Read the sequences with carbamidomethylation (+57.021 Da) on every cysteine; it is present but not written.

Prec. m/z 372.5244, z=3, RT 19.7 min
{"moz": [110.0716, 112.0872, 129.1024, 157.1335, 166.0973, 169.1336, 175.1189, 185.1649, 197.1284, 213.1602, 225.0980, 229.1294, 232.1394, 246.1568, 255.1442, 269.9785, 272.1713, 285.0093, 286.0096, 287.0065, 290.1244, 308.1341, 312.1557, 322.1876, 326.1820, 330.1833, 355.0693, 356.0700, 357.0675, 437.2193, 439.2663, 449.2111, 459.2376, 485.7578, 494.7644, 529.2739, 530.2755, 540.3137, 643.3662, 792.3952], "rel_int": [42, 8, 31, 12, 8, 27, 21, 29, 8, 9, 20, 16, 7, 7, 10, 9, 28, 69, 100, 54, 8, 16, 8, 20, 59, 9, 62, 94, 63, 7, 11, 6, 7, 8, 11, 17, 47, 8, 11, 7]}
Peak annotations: 175.1189 y_1 | 322.1876 y_2 | 437.2193 y_3 | 110.0716 H immonium | 112.0872 R-NH3 immonium
Proposed sequence: DKAINHDFR - 90%
Formula: C48H74N16O15
Monoisotopic mass: 1114.5520 Da
Precursor error: -0.5 ppm
Share of listed intensity explained: 10%
Backbone bonds with an ion: 3 of 8
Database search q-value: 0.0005
Residues whose order the peaks leave open: D1-H6

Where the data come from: Proteolysis: trypsin. Spectra were acquired by HCD fragmentation; the instrument was Q Exactive HF.